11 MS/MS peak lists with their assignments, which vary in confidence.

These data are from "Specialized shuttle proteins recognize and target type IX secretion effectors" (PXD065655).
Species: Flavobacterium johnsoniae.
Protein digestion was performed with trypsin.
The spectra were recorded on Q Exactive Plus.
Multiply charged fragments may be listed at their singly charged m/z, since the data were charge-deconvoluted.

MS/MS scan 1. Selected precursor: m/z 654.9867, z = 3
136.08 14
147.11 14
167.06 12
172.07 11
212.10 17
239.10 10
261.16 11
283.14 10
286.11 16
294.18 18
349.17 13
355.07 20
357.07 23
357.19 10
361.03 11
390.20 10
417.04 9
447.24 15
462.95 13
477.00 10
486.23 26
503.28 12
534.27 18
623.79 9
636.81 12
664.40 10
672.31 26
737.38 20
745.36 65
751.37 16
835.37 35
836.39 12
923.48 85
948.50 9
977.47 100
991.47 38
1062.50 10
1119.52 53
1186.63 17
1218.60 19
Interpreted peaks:
147.11: y1+ +K
349.17: y3+ +SD
486.23: y4+ +H
672.31: y5+ +W
835.37: y6+ +Y
991.47: y8+ +GV
1062.50: y9+ +A
1119.52: y10+ +G
1218.60: y11+ +V
172.07: b1+ +[+57.0215]-N
447.24: b3+ +KF
534.27: b4+ +S
745.36: b6+ +PN
283.14: b2-NH3+
212.10: internal PN
136.08: imm. Y
Candidate sequences:
  [+57.0215]-NKFSPNVGAGVYWHSDK	0.90
Formula: C89H127N25O26
Calculated mass: 1961.9384 Da
Mass error: -0.1 ppm

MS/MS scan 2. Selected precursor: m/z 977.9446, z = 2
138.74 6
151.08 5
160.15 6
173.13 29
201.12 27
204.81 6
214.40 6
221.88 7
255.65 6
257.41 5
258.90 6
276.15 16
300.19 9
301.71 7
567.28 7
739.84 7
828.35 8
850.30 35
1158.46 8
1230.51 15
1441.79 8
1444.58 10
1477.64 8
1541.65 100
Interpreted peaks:
276.15: y2+ +EK
567.28: y4+ +YQ
1158.46: y9+
1444.58: y12+ +SQA
1541.65: y13+ +P
828.35: y14++ +N
201.12: b2+ +TV
300.19: b3+ +V
173.13: a2+
Candidate sequences:
  TVVNPSQAND[+57.0215]M[+15.9949]SAYQEK	0.35
  something unlisted	0.65

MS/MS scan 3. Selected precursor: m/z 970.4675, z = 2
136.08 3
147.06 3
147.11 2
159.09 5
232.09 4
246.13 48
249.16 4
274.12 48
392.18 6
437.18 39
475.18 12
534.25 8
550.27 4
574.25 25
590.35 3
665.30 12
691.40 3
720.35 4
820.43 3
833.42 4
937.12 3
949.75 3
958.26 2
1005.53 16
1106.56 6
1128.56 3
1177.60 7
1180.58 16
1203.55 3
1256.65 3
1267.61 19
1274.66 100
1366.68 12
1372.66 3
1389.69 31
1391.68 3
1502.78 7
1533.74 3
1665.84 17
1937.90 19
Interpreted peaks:
147.11: y1+ +K
534.25: y5+
720.35: y7+ +SV
833.42: y8+ +L
1180.58: y11+ +PSY
1267.61: y12+ +S
1366.68: y13+ +V
232.09: b2+ +[+57.0215]-SS
475.18: b4+ +EN
574.25: b5+ +V
1203.55: b11-NH3+
136.08: imm. Y
Candidate sequences:
  [+57.0215]-SSENVVSPSYLSVSADNK	0.70
  something unlisted	0.30

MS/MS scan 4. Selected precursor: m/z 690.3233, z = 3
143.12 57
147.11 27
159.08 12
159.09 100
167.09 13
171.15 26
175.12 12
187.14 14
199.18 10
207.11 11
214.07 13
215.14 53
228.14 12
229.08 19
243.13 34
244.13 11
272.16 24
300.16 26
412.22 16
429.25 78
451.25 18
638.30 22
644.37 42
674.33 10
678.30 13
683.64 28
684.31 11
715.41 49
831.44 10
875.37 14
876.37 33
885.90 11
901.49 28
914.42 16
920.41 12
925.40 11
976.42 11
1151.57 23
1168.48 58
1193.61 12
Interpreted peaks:
147.11: y1+ +K
429.25: y4+ +PAN
644.37: y6+ +SK
715.41: y7+ +A
901.49: y8+ +W
451.25: y8++
1193.61: y10+ +YE
229.08: b2+ +[+27.9949]-AE
876.37: b7+
1168.48: b9+ +YE
244.13: y2-NH3+
412.22: y4-NH3+
684.31: prec-H2O+++
159.08: internal AS
159.09: imm. W
Candidate sequences:
  [+27.9949]-AEQEDKFYEWASKPANK	0.35
  something unlisted	0.65

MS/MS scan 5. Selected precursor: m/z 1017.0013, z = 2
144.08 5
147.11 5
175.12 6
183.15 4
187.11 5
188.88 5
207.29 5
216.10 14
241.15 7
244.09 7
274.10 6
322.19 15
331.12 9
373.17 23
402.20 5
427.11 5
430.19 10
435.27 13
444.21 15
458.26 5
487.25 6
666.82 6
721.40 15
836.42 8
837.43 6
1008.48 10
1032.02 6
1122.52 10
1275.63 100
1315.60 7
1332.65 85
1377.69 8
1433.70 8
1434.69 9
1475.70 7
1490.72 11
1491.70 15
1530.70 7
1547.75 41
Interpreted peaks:
175.12: y1+ +R
322.19: y2+ +F
435.27: y3+ +L
721.40: y6+ +NTA
836.42: y7+ +D
1008.48: y8+ +D[+57.0215]
1122.52: y9+ +N
1332.65: y11+ +PL
666.82: y11++
1433.70: y12+ +T
1547.75: y13+ +N
187.11: b2+ +VS
373.17: b4+ +AD
1315.60: y11-NH3+
1530.70: y13-NH3+
216.10: internal NT
274.10: internal SAD
331.12: internal DNT
444.21: internal DINT
Candidate sequences:
  VSADINTPLND[+57.0215]DNTALFR	0.65
  VSADINTPLNDD[+57.0215]NTALFR	0.10
  something unlisted	0.25

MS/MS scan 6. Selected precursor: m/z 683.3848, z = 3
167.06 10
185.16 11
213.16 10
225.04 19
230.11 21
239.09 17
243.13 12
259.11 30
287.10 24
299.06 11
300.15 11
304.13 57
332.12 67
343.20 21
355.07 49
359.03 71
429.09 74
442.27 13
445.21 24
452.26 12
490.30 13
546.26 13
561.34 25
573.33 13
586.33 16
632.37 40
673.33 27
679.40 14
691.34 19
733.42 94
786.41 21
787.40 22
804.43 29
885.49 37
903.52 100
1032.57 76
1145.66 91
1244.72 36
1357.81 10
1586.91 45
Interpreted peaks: no ion series assigned
Candidate sequences: unidentified

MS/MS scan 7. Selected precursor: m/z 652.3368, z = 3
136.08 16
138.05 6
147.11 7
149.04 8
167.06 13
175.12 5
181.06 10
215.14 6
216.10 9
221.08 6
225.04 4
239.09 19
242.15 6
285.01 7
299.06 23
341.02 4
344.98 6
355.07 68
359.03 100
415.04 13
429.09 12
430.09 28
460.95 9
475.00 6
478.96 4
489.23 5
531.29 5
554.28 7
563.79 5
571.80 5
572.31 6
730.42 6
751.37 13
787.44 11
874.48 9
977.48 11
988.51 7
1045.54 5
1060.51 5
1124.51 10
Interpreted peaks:
175.12: y1+ +R
730.42: y7+
787.44: y8+ +G
874.48: y9+ +S
988.51: y10+ +N
1045.54: y11+ +G
571.80: y12++ +P
242.15: b2+ +IQ
Candidate sequences:
  IQTDAAVNPGNSGGALVNTR	0.90
Formula: C80H135N27O30
Calculated mass: 1953.9868 Da
Mass error: +0.9 ppm
Peptide ends: one end was not made by the enzyme

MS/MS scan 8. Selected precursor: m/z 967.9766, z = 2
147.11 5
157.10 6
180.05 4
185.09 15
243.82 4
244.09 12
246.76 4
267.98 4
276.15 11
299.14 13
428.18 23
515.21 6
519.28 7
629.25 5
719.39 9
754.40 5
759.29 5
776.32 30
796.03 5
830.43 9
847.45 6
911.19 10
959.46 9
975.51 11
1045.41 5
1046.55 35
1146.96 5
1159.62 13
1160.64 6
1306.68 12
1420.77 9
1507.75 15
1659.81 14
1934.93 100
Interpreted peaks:
147.11: y1+ +K
276.15: y2+ +E
519.28: y4+ +KD
719.39: y6+ +SL
847.45: y7+ +Q
975.51: y8+ +Q
1046.55: y9+ +A
1159.62: y10+ +L
1306.68: y11+ +F
1507.75: y13+ +SN
754.40: y13++
185.09: b2+ +[+27.9949]-GV
299.14: b3+ +N
428.18: b4+ +E
515.21: b5+ +S
629.25: b6+ +N
776.32: b7+ +F
1659.81: b15+
830.43: y7-NH3+
759.29: b7-NH3+
157.10: a2+
959.46: prec-NH3++
1934.93: prec+
244.09: internal NE
Candidate sequences:
  [+27.9949]-GVNESNFLAQQSLKDEK	0.85
  something unlisted	0.15
Formula: C82H131N23O31
Calculated mass: 1933.9381 Da
Mass error: +0.3 ppm
Source protein: Thiol-disulfide isomerase or thioredoxin (SAMN05444388_101701, A0A1M5H5D7)

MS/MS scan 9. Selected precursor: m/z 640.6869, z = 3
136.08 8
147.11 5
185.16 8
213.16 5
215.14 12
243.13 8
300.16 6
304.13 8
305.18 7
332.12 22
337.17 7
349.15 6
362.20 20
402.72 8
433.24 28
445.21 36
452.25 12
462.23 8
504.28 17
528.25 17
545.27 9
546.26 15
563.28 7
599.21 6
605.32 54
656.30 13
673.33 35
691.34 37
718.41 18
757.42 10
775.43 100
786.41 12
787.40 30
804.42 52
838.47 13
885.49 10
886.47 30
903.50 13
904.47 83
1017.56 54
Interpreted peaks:
147.11: y1+ +K
305.18: y3+ +GT
362.20: y4+ +G
433.24: y5+ +A
504.28: y6+ +A
605.32: y7+ +T
718.41: y8+ +I
775.43: y9+ +G
904.47: y10+ +E
1017.56: y11+ +I
349.15: b2+ +[+57.0215]-QY
462.23: b3+ +L
563.28: b4+ +T
691.34: b5+ +Q
804.42: b6+ +I
903.50: b7+ +V
757.42: y9-H2O+
332.12: b2-NH3+
445.21: b3-NH3+
545.27: b4-H2O+
546.26: b4-NH3+
673.33: b5-H2O+
786.41: b6-H2O+
787.40: b6-NH3+
885.49: b7-H2O+
886.47: b7-NH3+
185.16: internal IV-CO
213.16: internal IV
215.14: internal LT
243.13: internal IE
300.16: internal IEG
136.08: imm. Y
Candidate sequences:
  [+57.0215]-QYLTQIVIEGITAAGGTK	0.45
  something unlisted	0.55

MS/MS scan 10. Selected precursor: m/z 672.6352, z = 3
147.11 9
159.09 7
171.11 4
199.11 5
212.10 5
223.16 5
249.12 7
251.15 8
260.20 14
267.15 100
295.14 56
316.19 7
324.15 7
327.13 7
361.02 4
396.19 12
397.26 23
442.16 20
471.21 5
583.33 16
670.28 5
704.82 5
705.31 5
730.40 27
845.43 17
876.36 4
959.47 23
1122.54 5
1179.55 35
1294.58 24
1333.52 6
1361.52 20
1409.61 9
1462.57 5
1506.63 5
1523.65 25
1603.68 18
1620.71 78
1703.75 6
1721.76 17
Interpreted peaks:
147.11: y1+ +K
260.20: y2+ +I
397.26: y3+ +H
583.33: y4+ +W
730.40: y5+ +F
845.43: y6+ +D
959.47: y7+ +N
1122.54: y8+ +Y
1179.55: y9+ +G
1294.58: y10+ +D
1409.61: y11+ +N[+0.9840]
705.31: y11++
1523.65: y12+ +N
1620.71: y13+ +P
1721.76: y14+ +T
295.14: b2+ +FF
396.19: b3+ +T
1506.63: y12-NH3+
1603.68: y13-NH3+
1703.75: y14-H2O+
876.36: b8-H2O+
267.15: a2+
171.11: internal TP-CO
199.11: internal TP
212.10: internal PN
223.16: internal HI-CO
249.12: internal FT
251.15: internal HI
324.15: internal WH
327.13: internal PNN[+0.9840]
442.16: internal PNN[+0.9840]D
471.21: internal FWH
159.09: imm. W
Candidate sequences:
  FFTPNN[+0.9840]DGYNDFWHIK	0.70
  FFTPN[+0.9840]NDGYNDFWHIK	0.25
Source protein: PKD domain containing protein (Fjoh_1123, A5FKW5)

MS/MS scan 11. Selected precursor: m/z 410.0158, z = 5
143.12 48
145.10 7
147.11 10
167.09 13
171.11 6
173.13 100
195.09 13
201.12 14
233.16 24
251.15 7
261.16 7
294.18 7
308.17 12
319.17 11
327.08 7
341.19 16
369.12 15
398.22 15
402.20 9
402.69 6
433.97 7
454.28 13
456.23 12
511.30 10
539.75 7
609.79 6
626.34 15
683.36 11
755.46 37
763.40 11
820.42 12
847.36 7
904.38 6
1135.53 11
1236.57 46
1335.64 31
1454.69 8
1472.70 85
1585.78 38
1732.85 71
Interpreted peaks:
319.17: y3+ +GSR
456.23: y4+ +H
626.34: y6+ +GL
820.42: y7+ +H[+57.0215]
539.75: y9++ +EE
1135.53: y10+ +G
1236.57: y11+ +T
1335.64: y12+ +V
1472.70: y13+ +H
1585.78: y14+ +L
1732.85: y15+ +F
201.12: b2+ +SI
402.20: y7-NH3++
609.79: y11-H2O++
1454.69: y13-H2O+
173.13: a2+
143.12: internal GL-CO
167.09: internal HG-CO
171.11: internal GL
195.09: internal HG
233.16: internal LF-CO
251.15: internal LH
261.16: internal LF
308.17: internal GLH
511.30: internal LFLH
Candidate sequences:
  SILFLHVTGEEH[+57.0215]GLHGSR	0.45
  SILFLHVTGEE[+57.0215]HGLHGSR	0.10
  SILFLHVTGE[+57.0215]EHGLHGSR	0.10
  SILFLHVTGEEHGLH[+57.0215]GSR	0.05
  something unlisted	0.30